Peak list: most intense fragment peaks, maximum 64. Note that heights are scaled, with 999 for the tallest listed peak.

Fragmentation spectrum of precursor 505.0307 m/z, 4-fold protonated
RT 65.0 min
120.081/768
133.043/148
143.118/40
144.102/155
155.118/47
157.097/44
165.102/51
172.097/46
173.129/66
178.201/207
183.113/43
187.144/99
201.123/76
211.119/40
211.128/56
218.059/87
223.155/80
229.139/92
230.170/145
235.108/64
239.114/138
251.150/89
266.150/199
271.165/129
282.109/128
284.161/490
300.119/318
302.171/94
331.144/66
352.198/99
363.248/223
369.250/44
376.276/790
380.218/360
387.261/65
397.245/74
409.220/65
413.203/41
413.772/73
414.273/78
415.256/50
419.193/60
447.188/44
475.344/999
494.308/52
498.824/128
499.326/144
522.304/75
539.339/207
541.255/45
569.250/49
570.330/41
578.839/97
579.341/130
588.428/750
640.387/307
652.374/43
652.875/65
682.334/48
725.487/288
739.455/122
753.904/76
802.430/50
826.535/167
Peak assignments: 376.276 [y1], 475.344 [y2], 588.428 [y3], 725.487 [y4], 363.248 [y4^2+], 826.535 [y5], 413.772 [y5^2+], 498.824 [y7^2+], 578.839 [y8^2+], 652.374 [y9^2+], 201.123 [b2], 302.171 [b3], 415.256 [b4], 570.330 [y8-NH3^2+], 183.113 [b2-H2O], 284.161 [b3-H2O], 397.245 [b4-H2O], 173.129 [a2], 387.261 [a4], 211.119 [internal-TH-CO], 218.059 [internal-C[Carbamidomethyl]G], 223.155 [internal-HL-CO], 239.114 [internal-TH], 251.150 [internal-HL], 282.109 [internal-PSD-H2O], 300.119 [internal-PSD], 331.144 [internal-C[Carbamidomethyl]GL], 352.198 [internal-LTH], 409.220 [internal-GLTH], 413.203 [internal-LPSD], 447.188 [internal-PSDF], 120.081 [imm. F], 133.043 [imm. C(cam)], 230.170 [tag ion], 414.273 [y5^2+ isotope], 499.326 [y7^2+ isotope], 579.341 [y8^2+ isotope], 652.875 [y9^2+ isotope]
Assignment: LSTLPSDFC[Carbamidomethyl]GLTHLVK[TMT6plex]
Assignment confidence: almost certain
Lower-ranked matches: nothing close
Formula: C88[13C]4H150N21[15N]O26S; Precursor error: +1.0 ppm; Backbone bonds with an ion: 11 of 15; Protein: Leucine-rich repeat-containing protein 59 (Lrrc59, Q922Q8); Residues: 51-66; Taxon: Mus musculus; Measured neutral mass: 2016.094 Da; Residues whose order the peaks leave open: L1-S2, P5-D7, G10-L11

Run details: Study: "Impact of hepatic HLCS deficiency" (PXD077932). The sample was obtained from Mus musculus. Sample conditions: run type: fraction series; material: liver; genotype: Hlcs floxed; time: 24 h fasted; tmt mix: eGFP-injected control and iCre-injected Hlcs liver knockout; fraction: 7. The peptides come from proteins digested with trypsin. MS instrument: Orbitrap Fusion Lumos | fragmentation: HCD.